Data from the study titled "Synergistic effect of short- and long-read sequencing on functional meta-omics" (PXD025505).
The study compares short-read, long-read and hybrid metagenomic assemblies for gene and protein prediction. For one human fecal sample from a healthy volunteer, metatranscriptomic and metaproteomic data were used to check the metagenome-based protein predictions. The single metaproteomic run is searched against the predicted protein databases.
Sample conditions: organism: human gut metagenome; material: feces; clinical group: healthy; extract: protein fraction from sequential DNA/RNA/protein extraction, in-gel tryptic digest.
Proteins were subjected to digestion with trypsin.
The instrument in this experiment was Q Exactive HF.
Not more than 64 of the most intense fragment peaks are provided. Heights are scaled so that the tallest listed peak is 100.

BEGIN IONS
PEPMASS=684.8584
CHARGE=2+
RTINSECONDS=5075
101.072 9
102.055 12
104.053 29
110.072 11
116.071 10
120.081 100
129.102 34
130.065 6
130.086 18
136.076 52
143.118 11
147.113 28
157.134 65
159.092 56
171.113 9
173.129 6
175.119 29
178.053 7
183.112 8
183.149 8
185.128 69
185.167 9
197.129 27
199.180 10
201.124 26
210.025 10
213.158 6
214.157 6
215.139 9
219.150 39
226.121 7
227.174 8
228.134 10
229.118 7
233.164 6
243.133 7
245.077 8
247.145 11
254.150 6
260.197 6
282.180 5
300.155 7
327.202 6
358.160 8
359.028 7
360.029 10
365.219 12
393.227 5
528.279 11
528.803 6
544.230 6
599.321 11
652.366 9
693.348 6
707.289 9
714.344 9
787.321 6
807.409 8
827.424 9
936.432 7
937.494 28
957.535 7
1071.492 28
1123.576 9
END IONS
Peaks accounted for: 120.081 -> F immonium, 185.128 -> b2, 157.134 -> a2, 136.076 -> Y immonium, 129.102 -> y1-H2O, 1071.492 -> y9, 147.113 -> y1, 201.124 -> y2-NH3, 130.086 -> y1-NH3, 102.055 -> E immonium, 365.219 -> y3, 599.321 -> y5, 528.279 -> y4, 714.344 -> y6, 827.424 -> y7, 215.139 -> int. EL-CO, 358.160 -> int. IDE, 245.077 -> int. DE, 229.118 -> int. ID, 300.155 -> int. AID, 243.133 -> int. EL
Top hit: IAIDELDAYFAK
Match confidence: 99%
Chemical formula: C64H97N13O20
Theoretical neutral mass: 1367.6973 Da
Share of listed intensity explained: 52%
Bonds covered: 8 of 11
Measured neutral mass: 1367.702 Da
Order taken from the database: I1-A2, D4-E5, F10-A11